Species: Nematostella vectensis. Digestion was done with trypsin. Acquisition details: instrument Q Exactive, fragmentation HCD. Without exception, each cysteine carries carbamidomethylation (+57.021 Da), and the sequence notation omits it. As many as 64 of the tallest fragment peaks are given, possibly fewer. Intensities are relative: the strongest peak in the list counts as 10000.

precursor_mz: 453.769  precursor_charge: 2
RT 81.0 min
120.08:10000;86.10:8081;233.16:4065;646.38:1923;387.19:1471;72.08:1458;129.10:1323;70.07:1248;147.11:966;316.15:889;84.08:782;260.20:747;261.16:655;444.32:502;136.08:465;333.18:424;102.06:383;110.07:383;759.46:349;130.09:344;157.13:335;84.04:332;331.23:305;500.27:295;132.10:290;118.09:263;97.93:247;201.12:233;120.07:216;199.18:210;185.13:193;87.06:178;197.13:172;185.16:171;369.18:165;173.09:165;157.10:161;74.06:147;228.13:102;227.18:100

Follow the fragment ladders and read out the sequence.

The 2+ precursor at m/z 453.769 corresponds to a neutral mass of 905.523 Da.

y ladder as read from the C-terminus, with water plus a proton (19.018) as the base:
y1 147.11: +128.09 = K
y2 260.20: +113.09 = L/I
y3 331.23: +71.03 = A
y4 444.32: +113.09 = L/I
y6 646.38: +202.06 = perhaps A + M, or D + S (order unknown)
y7 759.46: +113.08 = L/I
MH+ - last y ion: 147.07 = F

So far the sequence reads FL<gap 202.06>LALK, with masses in place of the unread parts. Mass does not tell L from I, so L stands for either.

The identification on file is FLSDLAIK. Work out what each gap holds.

The gap of 202.06 is SD, calculated 202.059.
The whole peptide comes to 905.522 Da, against 905.523 measured.

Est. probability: 99%
Peak labels: 84.08 is imm. K-NH3, 86.10 is imm. L/I, 120.08 is imm. F, 129.10 is y(1)-H2O, 130.09 is y(1)-NH3, 147.11 is y(1), 157.13 is LA-CO internal, 185.13 is LA internal, 201.12 is LS internal, 233.16 is a(2), 260.20 is y(2), 261.16 is b(2), 316.15 is LSD internal, 331.23 is y(3), 387.19 is SDLA internal, 444.32 is y(4), 646.38 is y(6), 759.46 is y(7)